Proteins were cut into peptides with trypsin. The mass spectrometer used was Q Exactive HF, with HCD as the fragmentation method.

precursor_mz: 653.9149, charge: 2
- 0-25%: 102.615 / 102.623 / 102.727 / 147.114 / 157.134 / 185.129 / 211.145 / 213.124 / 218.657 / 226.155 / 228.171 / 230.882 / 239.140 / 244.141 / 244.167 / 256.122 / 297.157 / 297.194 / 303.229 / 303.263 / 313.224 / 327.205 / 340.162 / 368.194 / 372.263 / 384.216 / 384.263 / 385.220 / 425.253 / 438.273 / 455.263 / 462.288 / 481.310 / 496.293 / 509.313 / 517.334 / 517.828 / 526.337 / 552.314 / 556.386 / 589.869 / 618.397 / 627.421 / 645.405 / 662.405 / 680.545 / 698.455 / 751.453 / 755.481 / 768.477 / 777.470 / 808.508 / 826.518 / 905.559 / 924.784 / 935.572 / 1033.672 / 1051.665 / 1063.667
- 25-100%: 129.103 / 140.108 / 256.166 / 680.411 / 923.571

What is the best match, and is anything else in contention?
AK[Propionyl]KPAGAAK[Propionyl]KPK, good, 90%

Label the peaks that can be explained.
[(923.571, "y_9"), (256.166, "b_2"), (129.103, "y_1-H2O"), (680.411, "b_7"), (526.337, "y_10++"), (244.167, "y_2"), (239.140, "b_2-NH3"), (313.224, "internal K[Propionyl]K"), (552.314, "internal PAGAAK[Propionyl]"), (1051.665, "y_10"), (462.288, "y_9++"), (1063.667, "b_10"), (755.481, "y_7"), (826.518, "y_8"), (372.263, "y_3"), (226.155, "y_2-H2O"), (935.572, "b_9"), (384.263, "b_3"), (627.421, "y_5"), (517.828, "y_10-NH3++"), (618.397, "y_11++"), (368.194, "internal PAGAA"), (556.386, "y_4"), (228.171, "a_2"), (751.453, "b_8"), (297.157, "internal PAGA"), (147.114, "y_1"), (645.405, "precursor-NH3++"), (297.194, "internal KPA"), (698.455, "y_6"), (327.205, "internal AAK[Propionyl]"), (481.310, "b_4"), (662.405, "b_7-H2O")]

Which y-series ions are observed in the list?
y1, y2, y3, y4, y5, y6, y7, y8, y9, y10 and y11.

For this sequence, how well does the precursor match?
The error is +1.5 ppm, given a calculated m/z of 653.9139.